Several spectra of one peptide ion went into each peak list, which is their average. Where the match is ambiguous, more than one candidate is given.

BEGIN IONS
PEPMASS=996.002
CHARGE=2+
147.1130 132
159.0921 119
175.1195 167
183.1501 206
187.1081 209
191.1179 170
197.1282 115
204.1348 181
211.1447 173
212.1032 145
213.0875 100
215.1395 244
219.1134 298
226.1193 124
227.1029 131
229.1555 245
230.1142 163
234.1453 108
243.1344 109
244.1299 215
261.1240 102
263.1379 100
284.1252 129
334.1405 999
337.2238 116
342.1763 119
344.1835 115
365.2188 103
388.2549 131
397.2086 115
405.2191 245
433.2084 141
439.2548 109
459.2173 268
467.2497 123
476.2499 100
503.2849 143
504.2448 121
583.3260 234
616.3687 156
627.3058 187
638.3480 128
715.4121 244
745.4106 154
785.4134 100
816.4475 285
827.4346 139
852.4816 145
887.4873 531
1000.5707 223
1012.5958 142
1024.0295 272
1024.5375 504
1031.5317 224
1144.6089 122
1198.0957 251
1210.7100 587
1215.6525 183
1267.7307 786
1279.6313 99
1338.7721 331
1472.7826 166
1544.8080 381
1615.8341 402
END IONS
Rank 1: FADVAC(mmts)AGPLLAAELDALGK
Chance of being right: 99%
Formula: C88H143N21O27S2
Calculated mass: 1989.9904 Da
Bond coverage: 16 of 19
From protein: Phosphoglycerate kinase (pgk, P0A799)
Residues: 157-176
Protein's organism: Escherichia coli
Fragment annotation: y1 at 147.1130; y2 at 204.1348; y4 at 388.2549; y5 at 503.2849; y6 at 616.3687; y7 at 745.4106; y8 at 816.4475; y9 at 887.4873; y10 at 1000.5707; y12 at 1210.7100; y13 at 1267.7307; y14 at 1338.7721; b2 at 219.1134; b3 at 334.1405; b4 at 433.2084; b5 at 504.2448; y2-NH3 at 187.1081; a2 at 191.1179; a4 at 405.2191; a5 at 476.2499; int(PL-CO) at 183.1501; int(PL) at 211.1447; int(EL-CO) at 215.1395; int(AGP) at 226.1193; int(EL) at 243.1344

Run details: This one is from Escherichia coli. Fragmentation = HCD.